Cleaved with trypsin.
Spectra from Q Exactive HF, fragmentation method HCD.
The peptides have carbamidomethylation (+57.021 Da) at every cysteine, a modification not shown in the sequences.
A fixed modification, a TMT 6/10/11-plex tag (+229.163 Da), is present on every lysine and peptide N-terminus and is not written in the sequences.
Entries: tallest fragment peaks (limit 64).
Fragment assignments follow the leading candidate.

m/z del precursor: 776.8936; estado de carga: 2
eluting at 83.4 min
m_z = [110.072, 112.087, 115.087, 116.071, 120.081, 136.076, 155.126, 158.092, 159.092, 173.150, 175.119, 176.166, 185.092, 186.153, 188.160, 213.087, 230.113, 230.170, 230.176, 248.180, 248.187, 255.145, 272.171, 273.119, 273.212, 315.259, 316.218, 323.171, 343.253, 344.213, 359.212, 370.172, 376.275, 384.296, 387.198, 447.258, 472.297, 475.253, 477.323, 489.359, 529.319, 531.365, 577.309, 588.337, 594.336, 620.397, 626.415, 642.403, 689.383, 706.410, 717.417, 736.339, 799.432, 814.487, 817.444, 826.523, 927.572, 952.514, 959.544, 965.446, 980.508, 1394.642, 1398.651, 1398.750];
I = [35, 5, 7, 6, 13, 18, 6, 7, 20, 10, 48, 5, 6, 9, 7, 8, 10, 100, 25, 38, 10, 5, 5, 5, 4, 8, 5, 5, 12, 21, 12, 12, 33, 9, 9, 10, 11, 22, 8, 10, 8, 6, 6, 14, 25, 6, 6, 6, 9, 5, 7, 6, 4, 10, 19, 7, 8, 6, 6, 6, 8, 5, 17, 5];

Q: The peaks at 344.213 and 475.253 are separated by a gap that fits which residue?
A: Spacing 131.040 -> methionine (M), residue mass 131.040.

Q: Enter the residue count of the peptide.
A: Peptide length = 10 residues.

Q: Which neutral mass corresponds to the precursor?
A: 1551.773 Da = 2 × (m/z − 1.00728).

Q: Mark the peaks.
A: 112.087 immonium R-NH3 | 136.076 immonium Y | 158.092 y1-NH3 | 159.092 immonium W | 175.119 y1 | 230.170 cleaved tag | 273.119 y2-NH3 | 316.218 a1 | 344.213 b1 | 370.172 y3-NH3 | 387.198 y3 | 447.258 a2 | 475.253 b2 | 588.337 b3 | 689.383 b4 | 736.339 y5 | 799.432 b5-H2O | 817.444 b5 | 952.514 a6 | 965.446 y7 | 980.508 b6

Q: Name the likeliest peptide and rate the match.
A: NMITQYWPDR
Confidence: 99%
Likely interfering peptide: ELGITALHIK (2+), giving 376.275 y1 | 472.297 b2 | 489.359 y2 | 529.319 b3 | 626.415 y3 | 642.403 b4 | 814.487 b6 | 927.572 b7